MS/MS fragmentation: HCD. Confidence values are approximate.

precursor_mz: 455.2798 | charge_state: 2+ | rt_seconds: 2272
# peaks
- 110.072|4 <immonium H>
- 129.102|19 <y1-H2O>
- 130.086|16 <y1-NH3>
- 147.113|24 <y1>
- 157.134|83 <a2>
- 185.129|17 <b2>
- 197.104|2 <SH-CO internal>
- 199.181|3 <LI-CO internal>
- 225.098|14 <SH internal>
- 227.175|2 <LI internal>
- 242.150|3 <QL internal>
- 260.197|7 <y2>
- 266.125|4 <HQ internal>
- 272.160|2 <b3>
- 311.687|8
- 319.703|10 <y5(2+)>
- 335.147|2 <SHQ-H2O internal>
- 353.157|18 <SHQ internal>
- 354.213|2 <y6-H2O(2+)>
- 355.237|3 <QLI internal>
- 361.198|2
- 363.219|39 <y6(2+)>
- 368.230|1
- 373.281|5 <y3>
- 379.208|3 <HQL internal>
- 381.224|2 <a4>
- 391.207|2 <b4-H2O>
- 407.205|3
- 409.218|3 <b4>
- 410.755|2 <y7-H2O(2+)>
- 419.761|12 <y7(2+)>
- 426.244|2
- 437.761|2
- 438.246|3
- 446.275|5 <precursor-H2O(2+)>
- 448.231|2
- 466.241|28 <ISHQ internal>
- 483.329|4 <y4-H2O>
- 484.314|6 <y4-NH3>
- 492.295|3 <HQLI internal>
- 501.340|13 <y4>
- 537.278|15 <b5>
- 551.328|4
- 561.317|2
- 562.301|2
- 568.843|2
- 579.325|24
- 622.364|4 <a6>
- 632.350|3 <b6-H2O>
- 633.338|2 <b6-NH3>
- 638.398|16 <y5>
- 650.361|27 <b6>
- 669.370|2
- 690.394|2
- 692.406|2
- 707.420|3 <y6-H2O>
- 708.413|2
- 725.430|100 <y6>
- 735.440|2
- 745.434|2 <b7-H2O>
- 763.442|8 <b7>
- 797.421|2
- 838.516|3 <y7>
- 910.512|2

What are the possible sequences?
AISHQLIK
Confidence: very strong, 99%

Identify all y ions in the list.
y1, y2, y3, y4, y5, y6 and y7.